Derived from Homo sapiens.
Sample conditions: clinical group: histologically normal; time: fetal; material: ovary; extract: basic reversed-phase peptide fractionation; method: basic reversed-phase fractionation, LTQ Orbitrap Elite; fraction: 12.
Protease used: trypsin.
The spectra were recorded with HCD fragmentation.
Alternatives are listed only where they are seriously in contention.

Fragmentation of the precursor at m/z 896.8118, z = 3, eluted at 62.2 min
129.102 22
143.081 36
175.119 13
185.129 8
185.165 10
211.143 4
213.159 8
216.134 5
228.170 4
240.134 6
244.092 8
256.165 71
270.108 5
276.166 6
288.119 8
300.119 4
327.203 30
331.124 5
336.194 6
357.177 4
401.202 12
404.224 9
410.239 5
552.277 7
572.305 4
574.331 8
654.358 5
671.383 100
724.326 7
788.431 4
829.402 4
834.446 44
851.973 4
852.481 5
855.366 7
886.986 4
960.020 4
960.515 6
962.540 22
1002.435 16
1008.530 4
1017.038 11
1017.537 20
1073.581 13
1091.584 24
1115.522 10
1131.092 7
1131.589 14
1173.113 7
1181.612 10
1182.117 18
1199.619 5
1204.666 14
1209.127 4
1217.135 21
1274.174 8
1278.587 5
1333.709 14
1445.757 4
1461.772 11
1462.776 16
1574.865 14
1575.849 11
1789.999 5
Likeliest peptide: [+43.0058]-VIATDINESKLQELEKYPGIQTR
Confidence in the match: confident
Mods: carbamylation on the N-terminus | Elemental formula: C117H194N32O40 | Error: +0.2 ppm | Intensity explained: 81% | Bond coverage: 20 of 22
Peak assignments: b1 143.08, y1 175.12, int. IA 185.13, int. SK 216.13, a2 228.17, int. NE 244.09, b2 256.17, int. ATD-H2O 270.11, y2 276.17, int. ATD 288.12, b3 327.20, int. NES 331.12, y6^2+ 336.19, int. INE 357.18, int. IATD 401.20, y3 404.22, b4-H2O 410.24, y5 574.33, y6-NH3 654.36, y6 671.38, y7 834.45, y14^2+ 851.97, y14^2+ isotope 852.48, y15-NH3^2+ 886.99, y16^2+ 960.02, y16^2+ isotope 960.52, y8 962.54, y17-NH3^2+ 1008.53, y17^2+ 1017.04, y17^2+ isotope 1017.54, y18^2+ 1073.58, y9 1091.58, y19^2+ 1131.09, y19^2+ isotope 1131.59, y20-NH3^2+ 1173.11, y20^2+ 1181.61, y20^2+ isotope 1182.12, y10 1204.67, y21^2+ 1217.14, y11 1333.71, y12 1461.77, y12 isotope 1462.78, y13 1574.87